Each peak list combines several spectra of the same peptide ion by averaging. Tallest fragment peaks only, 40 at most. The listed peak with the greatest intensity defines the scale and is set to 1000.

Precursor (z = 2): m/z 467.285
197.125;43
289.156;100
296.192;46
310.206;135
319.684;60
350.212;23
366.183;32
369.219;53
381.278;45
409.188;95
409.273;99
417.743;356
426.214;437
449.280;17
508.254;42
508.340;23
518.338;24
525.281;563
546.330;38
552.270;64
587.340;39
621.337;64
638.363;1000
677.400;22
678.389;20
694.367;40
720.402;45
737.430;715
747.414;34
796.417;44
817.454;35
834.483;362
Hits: {"VPVLVHGGR": 0.99}
Formula: C42H72N14O10 | Monoisotopic mass: 932.5556 Da | Intensity explained: 93% | Cleavages seen: 6 of 8 | Stretches of unproven order: G7-R9
Peak annotations: 197.125 b2, 289.156 y3, 296.192 b3, 310.206 internal PVL, 319.684 y6^2, 350.212 internal LVH, 369.219 y7^2, 381.278 a4, 409.188 y4-NH3, 409.273 b4, 417.743 y8^2, 426.214 y4, 449.280 internal VLVH, 508.254 y5-NH3, 508.340 b5, 525.281 y5, 546.330 internal PVLVH, 621.337 y6-NH3, 638.363 y6, 720.402 y7-NH3, 737.430 y7, 817.454 y8-NH3, 834.483 y8

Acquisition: Source species: Zea mays. The spectra were recorded with CID fragmentation.